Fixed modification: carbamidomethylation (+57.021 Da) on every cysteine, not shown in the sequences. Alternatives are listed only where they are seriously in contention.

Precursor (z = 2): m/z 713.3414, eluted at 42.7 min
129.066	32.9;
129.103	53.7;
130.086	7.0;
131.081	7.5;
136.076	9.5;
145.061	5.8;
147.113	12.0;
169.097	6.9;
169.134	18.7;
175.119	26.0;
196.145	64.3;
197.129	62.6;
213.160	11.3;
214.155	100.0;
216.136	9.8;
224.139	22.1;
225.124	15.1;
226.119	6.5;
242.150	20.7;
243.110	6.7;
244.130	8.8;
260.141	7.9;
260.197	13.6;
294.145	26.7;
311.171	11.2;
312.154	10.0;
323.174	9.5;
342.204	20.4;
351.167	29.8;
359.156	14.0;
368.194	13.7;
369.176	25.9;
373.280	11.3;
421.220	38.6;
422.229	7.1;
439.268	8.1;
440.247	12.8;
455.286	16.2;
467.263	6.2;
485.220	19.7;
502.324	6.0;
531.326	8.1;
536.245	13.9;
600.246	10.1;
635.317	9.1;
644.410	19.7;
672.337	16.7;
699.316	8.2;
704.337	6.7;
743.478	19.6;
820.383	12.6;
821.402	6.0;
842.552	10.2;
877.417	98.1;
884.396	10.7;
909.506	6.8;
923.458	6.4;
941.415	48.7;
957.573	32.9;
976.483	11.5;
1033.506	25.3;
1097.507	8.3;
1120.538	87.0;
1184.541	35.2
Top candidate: QISGVGGQVDYM(ox)R (very strong, 99%)
Mods: oxidation on M12
Formula: C59H96N18O21S
Calculated monoisotopic mass: 1424.6718 Da
Mass error: -2.5 ppm
Bond coverage: 8 of 12
Annotated peaks: y1 at 175.119, y3 at 485.220, y4 at 600.246, y5 at 699.316, y7 at 884.396, y8 at 941.415, y10 at 1097.507, y11 at 1184.541, b2 at 242.150, y3-CH4SO at 421.220, y4-CH4SO at 536.245, y5-CH4SO at 635.317, y8-CH4SO at 877.417, y9-CH4SO at 976.483, y10-CH4SO at 1033.506, y11-CH4SO at 1120.538, b2-H2O at 224.139, b2-NH3 at 225.124, b3-H2O at 311.171, b3-NH3 at 312.154, b4-H2O at 368.194, b4-NH3 at 369.176, b5-H2O at 467.263, b10-H2O at 923.458, a2 at 214.155, parent-H2O^2 at 704.337, int(SGV-H2O) at 226.119, int(GGQ) at 243.110, int(SGV) at 244.130, imm. Y at 136.076

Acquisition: Sample conditions: organism: Clostridium kluyveri-dominated enrichment culture; material: cell pellet; medium: mineral medium. Protein digestion was performed with trypsin. Fragmentation by HCD; spectra measured on Q Exactive.